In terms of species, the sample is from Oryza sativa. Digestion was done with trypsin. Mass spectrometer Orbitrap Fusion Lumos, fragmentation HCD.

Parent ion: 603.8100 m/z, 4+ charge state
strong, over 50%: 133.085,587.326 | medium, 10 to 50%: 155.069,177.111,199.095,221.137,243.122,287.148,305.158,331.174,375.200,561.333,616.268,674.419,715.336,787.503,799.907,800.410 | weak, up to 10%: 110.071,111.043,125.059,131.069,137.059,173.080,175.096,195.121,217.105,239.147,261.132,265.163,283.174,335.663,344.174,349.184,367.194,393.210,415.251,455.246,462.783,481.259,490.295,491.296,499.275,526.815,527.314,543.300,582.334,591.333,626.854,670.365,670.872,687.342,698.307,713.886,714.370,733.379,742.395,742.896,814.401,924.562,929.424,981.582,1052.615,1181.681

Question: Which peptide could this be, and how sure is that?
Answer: NTERDVVDGSSAEAGHIIATTIR (very high, 99%)

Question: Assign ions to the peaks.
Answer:
110.071	imm(H)
462.783	y8++
490.295	y4
491.296	y9++
526.815	y10++
527.314	y10++ 13C
561.333	y5
582.334	y11-H2O++
591.333	y11++
616.268	b5
626.854	y12++
670.365	y13++
670.872	y13++ 13C
674.419	y6
687.342	a6
698.307	b6-NH3
713.886	y14++
715.336	b6
733.379	y15-H2O++
742.395	y15++
742.896	y15++ 13C
787.503	y7
799.907	y16++
800.410	y16++ 13C
814.401	b7
924.562	y8
929.424	b8
981.582	y9
1052.615	y10